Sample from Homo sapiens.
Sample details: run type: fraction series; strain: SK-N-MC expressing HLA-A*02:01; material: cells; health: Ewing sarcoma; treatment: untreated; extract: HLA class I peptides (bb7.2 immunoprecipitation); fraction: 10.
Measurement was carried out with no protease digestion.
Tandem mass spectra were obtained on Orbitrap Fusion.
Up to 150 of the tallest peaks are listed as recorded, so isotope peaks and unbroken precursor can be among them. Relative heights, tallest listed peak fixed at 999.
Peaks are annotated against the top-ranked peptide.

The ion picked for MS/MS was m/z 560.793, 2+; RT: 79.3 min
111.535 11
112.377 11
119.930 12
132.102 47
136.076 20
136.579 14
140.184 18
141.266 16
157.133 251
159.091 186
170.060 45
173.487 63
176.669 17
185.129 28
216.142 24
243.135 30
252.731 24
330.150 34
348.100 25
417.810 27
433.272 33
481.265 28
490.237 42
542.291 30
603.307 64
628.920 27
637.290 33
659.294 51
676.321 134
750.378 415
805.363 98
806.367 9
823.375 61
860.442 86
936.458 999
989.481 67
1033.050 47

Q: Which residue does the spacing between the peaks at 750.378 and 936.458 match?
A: Subtraction gives 186.080, which matches the residue mass of tryptophan (W) (186.079).

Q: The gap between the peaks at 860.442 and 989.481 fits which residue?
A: Gap: 129.039 | Match: glutamate (E) | Residue mass: 129.043

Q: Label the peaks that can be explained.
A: 132.102 y(1) | 157.133 a(2) | 159.091 Imm-W | 185.129 b(2) | 243.135 y(2)-H2O | 490.237 internal FRAD | 603.307 y(5) | 750.378 y(6) | 860.442 b(7) | 936.458 y(7) | 989.481 b(8)

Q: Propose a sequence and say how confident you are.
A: ALWFRADEL (prob. 0.99)

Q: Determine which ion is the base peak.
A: For m/z 936.458, the assignment is y(7): the last 7 residues (WFRADEL), charge 1+.

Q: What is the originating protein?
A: Nucleoside diphosphate kinase 3 (NME3, Q13232), residues 148 to 156.

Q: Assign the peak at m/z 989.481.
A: The peak at m/z 989.481 is the ion b(8), which here means the first 8 residues (ALWFRADE), charge 1+.